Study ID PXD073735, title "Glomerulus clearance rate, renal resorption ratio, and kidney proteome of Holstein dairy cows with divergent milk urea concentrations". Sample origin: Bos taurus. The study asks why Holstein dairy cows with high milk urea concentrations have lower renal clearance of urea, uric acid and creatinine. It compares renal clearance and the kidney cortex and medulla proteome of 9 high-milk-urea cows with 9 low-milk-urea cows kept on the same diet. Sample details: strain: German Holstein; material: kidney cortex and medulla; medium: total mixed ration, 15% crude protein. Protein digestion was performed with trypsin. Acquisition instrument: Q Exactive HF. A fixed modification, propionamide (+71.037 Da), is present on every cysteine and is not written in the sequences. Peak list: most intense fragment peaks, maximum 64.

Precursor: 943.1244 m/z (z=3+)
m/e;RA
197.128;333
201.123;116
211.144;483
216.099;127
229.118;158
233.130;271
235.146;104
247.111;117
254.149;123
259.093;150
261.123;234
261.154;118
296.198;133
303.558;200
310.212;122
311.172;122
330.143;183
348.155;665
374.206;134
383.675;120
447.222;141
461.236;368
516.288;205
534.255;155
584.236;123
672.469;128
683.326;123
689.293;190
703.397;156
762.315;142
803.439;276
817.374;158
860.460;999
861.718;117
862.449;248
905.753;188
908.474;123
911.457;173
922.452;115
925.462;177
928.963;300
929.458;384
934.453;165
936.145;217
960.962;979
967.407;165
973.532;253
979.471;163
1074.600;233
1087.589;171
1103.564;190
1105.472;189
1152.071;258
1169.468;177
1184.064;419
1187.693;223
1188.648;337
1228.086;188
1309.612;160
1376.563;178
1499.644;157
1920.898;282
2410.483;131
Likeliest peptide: LPYSPSYVPVILSELSDHM[+15.9949]TFMER (likely, 75%) / LPYSPSYVPVILSELSDHMTFM[+15.9949]ER (unlikely, 10%)
Positional isomers that this scan does not fully resolve.
Protein's organism: Bos taurus
Peak annotations, taking the likeliest candidate: {"960.962": "y16^2", "348.155": "int. PYS", "211.144": "b2", "1184.064": "y20^2", "929.458": "y16-CH4SO^2 13C", "461.236": "b4", "928.963": "y16-CH4SO^2", "1920.898": "y16", "1152.071": "y20-CH4SO^2", "1103.564": "b10", "1105.472": "y9-CH4SO", "330.143": "int. PYS-H2O", "1169.468": "y9", "967.407": "y7", "447.222": "int. PSYV", "374.206": "b3", "296.198": "int. VPV", "683.326": "y5", "310.212": "int. PVI"}